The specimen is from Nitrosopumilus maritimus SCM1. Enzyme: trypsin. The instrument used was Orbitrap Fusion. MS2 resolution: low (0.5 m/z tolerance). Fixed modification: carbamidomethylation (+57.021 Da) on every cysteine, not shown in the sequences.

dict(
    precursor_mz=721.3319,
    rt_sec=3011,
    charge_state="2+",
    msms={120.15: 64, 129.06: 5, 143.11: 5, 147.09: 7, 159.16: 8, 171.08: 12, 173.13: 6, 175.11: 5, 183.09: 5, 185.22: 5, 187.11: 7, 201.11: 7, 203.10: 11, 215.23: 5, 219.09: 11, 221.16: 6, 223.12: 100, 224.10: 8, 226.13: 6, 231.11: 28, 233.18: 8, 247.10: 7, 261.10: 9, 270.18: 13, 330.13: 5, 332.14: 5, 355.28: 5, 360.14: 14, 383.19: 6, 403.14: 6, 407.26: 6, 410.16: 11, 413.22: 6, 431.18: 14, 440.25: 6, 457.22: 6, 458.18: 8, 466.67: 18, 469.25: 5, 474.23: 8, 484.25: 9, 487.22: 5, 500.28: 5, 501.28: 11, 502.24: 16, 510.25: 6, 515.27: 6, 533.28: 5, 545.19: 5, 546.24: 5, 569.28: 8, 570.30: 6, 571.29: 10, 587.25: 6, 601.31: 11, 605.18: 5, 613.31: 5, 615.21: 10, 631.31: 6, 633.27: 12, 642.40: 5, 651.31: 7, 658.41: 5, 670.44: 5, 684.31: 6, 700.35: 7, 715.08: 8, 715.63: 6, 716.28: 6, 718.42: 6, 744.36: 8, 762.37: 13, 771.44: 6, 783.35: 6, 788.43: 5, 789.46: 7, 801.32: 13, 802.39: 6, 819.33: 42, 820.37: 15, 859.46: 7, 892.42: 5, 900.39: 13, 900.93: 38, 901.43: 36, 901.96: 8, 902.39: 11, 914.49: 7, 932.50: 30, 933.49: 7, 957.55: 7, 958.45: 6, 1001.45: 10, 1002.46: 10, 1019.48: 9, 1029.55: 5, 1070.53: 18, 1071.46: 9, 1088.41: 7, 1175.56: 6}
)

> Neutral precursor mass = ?
(m/z − 1.00728) × 2 = 1440.649 Da.

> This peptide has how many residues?
A total of 14 residues.

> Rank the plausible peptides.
{"TEEAAMEGLSSLFG": "confident"}

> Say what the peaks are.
{"223.12": "y2+", "120.15": "imm. F", "819.33": "b8+", "932.50": "b9+", "231.11": "b2+", "502.24": "b5+", "820.37": "b8+ isotope", "360.14": "b3+", "431.18": "b4+", "801.32": "b8-H2O+", "762.37": "b7+", "633.27": "b6+", "203.10": "a2+", "1001.45": "b10-H2O+", "615.21": "b6-H2O+", "1019.48": "b10+", "484.25": "b5-H2O+", "474.23": "a5+", "744.36": "b7-H2O+", "1088.41": "b11-H2O+", "914.49": "b9-H2O+", "933.49": "b9+ isotope", "413.22": "b4-H2O+", "802.39": "b8-H2O+ isotope", "403.14": "a4+", "510.25": "y5+", "605.18": "a6+", "332.14": "a3+"}

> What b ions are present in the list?
b2, b3, b4, b5, b6, b7, b8, b9 and b10.

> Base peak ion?
Peak m/z 223.12 -> y2+: the last 2 residues (FG), charge 1+.

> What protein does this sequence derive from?
Large ribosomal subunit protein P1 (rpl12, A9A571), residues 92 to 105.

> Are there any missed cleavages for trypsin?
No missed sites.